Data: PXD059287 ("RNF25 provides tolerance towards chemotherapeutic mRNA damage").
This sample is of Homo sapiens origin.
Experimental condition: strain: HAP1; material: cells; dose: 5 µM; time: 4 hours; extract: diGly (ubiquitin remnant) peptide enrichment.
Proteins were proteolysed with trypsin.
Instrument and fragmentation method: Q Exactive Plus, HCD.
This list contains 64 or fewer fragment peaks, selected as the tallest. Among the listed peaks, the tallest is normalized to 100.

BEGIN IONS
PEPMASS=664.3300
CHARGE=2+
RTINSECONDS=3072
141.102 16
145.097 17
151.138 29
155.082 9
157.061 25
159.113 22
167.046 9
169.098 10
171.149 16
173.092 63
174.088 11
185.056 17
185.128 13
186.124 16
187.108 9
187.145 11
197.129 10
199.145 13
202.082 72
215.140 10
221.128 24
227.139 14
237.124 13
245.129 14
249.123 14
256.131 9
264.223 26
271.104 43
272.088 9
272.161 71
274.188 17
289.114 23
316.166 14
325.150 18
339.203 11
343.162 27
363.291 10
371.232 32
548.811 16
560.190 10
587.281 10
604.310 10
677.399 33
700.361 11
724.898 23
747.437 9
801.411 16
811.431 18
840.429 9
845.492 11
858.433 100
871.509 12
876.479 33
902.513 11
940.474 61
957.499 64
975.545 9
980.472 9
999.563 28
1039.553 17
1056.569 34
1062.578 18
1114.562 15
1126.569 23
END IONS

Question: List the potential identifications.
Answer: SNSVEM(ox)DWVLK(+4)
Conf.: confident
Other possibilities: none

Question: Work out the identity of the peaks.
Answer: 151.138 = y1, 174.088 = a2, 185.056 = b2-NH3, 202.082 = b2, 264.223 = y2, 271.104 = b3-H2O, 272.088 = b3-NH3, 289.114 = b3, 363.291 = y3, 747.437 = y6-CH4SO, 811.431 = y6, 876.479 = y7-CH4SO, 940.474 = y7, 975.545 = y8-CH4SO, 1039.553 = y8, 1062.578 = y9-CH4SO, 1126.569 = y9

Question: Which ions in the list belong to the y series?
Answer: y1, y2, y3, y6, y7, y8 and y9.

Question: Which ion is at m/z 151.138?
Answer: The identity of the m/z 151.138 peak is y1: the last residue (K), charge 1+.

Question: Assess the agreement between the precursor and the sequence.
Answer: Using the theoretical m/z of 664.3287, one obtains an error of +2.0 ppm.

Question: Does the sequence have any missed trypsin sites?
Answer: Missed cleavages: none.